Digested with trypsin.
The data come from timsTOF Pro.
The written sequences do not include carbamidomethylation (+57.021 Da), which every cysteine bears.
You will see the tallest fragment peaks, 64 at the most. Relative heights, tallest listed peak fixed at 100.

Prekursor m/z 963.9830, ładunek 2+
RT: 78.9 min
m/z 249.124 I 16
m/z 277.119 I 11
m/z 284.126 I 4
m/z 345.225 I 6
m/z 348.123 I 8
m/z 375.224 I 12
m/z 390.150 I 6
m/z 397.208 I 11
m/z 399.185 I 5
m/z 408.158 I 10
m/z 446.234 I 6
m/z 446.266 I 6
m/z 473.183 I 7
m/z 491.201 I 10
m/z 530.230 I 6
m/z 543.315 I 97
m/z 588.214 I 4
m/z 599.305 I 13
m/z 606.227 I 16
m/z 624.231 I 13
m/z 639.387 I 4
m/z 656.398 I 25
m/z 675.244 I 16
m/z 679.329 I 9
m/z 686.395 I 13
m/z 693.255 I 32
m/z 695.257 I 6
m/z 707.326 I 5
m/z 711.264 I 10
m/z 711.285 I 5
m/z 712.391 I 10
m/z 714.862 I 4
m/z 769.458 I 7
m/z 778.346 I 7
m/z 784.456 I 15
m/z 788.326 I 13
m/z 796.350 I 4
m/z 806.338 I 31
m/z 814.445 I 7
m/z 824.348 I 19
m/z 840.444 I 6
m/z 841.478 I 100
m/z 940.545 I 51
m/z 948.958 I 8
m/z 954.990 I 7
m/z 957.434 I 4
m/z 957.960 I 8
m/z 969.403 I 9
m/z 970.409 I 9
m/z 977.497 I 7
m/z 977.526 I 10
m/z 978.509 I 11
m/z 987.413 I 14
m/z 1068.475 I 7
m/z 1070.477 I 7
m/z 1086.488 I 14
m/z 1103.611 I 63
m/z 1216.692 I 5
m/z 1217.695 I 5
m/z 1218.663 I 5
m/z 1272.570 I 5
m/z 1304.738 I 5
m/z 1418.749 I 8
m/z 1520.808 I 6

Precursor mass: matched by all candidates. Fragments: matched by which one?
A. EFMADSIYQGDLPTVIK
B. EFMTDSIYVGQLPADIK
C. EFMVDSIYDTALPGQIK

(B)
Counting the matched b and y ions gives 2 for A, 17 for B and 4 for C.

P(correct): 99%
Fragment ions: {"y3": 375.224, "y4": 446.266, "y5": 543.315, "y6": 656.398, "y7": 784.456, "y8": 841.478, "y9": 940.545, "y10": 1103.611, "y11": 1216.692, "y13": 1418.749, "b2": 277.119, "b3": 408.158, "b5": 624.231, "b6": 711.264, "b7": 824.348, "b8": 987.413, "b9": 1086.488, "b3-H2O": 390.150, "b4-H2O": 491.201, "b5-H2O": 606.227, "b6-H2O": 693.255, "b7-H2O": 806.338, "b8-H2O": 969.403, "b9-H2O": 1068.475, "a2": 249.124, "a7": 796.350, "internal-PAD": 284.126, "internal-MTD": 348.123, "internal-LPAD": 397.208, "b8-H2O M+1": 970.409, "y11 M+1": 1217.695}